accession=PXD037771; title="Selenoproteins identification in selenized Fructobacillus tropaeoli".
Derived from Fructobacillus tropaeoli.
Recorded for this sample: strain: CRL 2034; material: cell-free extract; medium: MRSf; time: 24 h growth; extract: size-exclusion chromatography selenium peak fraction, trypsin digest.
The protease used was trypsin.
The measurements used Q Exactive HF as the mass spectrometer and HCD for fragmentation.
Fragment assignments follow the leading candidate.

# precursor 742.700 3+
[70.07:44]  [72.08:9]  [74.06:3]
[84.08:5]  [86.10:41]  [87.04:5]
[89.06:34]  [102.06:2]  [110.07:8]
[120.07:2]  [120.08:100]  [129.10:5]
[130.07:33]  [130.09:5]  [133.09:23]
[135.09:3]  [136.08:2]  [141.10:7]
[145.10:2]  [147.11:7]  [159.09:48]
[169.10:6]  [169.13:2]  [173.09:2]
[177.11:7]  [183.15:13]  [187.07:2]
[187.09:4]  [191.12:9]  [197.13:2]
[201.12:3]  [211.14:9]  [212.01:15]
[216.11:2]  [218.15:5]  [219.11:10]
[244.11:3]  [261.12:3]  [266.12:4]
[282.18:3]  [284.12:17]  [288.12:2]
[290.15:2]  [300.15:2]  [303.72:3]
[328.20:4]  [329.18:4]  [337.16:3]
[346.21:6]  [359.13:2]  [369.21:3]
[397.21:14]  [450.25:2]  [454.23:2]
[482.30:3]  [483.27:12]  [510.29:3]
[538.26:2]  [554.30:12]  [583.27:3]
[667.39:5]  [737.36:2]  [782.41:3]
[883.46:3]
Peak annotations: imm. P 70.07; y1^2 74.06; imm. K-NH3 84.08; imm. L/I 86.10; imm. E 102.06; imm. H 110.07; imm. F 120.08; y1-H2O 129.10; y1-NH3 130.09; int. PA-CO 141.10; int. AT-CO 145.10; y1 147.11; imm. W 159.09; int. PA 169.10; int. AT 173.09; a2 183.15; int. AD 187.07; int. AF-CO 191.12; y2-NH3 201.12; b2 211.14; int. GW-CO 216.11; y2 218.15; int. AF 219.11; int. GW 244.11; int. HQ 266.12; b3 282.18; int. PAD 284.12; int. ATD 288.12; int. AFA 290.15; int. ADL 300.15; y3-H2O 328.20; y3-NH3 329.18; int. AHQ 337.16; y3 346.21; int. DGW 359.13; a4 369.21; b4 397.21; int. LAHQ 450.25; int. PADLG 454.23; a5 482.30; y4 483.27; b5 510.29; y5 554.30; int. PADLGE 583.27; y6 667.39; y7 782.41; y8 883.46
Best hit: LPADLGEDGWAFATDLAHQAK - secure
PTMs: none; Formula: C100H148N26O32; Calculated mass: 2225.0753 Da; Intensity explained: 75%; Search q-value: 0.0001; Residues whose order the peaks leave open: L1-P2, G6-A13